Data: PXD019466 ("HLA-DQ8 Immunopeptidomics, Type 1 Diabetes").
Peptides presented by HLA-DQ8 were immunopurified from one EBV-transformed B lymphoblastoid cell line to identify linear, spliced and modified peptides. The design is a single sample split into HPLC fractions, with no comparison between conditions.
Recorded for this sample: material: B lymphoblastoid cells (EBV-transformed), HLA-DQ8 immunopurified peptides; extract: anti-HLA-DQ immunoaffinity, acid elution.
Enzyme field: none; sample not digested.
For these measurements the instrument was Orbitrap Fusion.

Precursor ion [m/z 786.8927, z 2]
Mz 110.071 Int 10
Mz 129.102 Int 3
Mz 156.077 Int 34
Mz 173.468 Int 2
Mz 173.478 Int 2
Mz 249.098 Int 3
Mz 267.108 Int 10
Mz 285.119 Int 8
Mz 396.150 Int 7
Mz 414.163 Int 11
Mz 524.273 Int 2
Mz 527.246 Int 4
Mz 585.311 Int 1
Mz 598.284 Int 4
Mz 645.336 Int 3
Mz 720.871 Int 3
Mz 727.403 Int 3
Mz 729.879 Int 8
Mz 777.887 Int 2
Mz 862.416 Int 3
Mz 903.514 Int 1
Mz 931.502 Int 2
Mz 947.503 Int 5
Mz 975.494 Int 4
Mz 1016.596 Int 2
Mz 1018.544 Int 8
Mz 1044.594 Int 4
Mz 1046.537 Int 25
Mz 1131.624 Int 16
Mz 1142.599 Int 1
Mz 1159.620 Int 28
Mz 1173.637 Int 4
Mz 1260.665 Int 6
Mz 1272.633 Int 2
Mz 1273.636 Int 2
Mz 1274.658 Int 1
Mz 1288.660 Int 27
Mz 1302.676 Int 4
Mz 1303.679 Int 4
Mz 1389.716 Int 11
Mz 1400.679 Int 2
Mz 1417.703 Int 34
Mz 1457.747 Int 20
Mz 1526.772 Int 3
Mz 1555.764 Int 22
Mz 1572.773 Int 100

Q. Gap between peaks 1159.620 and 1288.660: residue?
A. The observed gap, 129.040, agrees with the residue mass of glutamate (E), 129.043.

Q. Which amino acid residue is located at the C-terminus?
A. H, histidine.

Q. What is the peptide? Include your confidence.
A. DGKGARYNLAIEEH
P(correct): 0.99
Not ruled out: none close

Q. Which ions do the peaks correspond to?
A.
  110.07 immonium H
  156.08 y1
  267.11 y2-H2O
  285.12 y2
  396.15 y3-H2O
  414.16 y3
  527.25 y4
  585.31 b6
  598.28 y5
  720.87 y13-NH3++
  777.89 precursor-H2O++
  862.42 b8
  947.50 a9
  975.49 b9
  1018.54 a10
  1046.54 b10
  1131.62 a11
  1142.60 b11-NH3
  1159.62 b11
  1260.67 a12
  1272.63 y11
  1273.64 y11 isotope
  1288.66 b12
  1389.72 a13
  1400.68 b13-NH3
  1417.70 b13
  1457.75 y13
  1572.77 precursor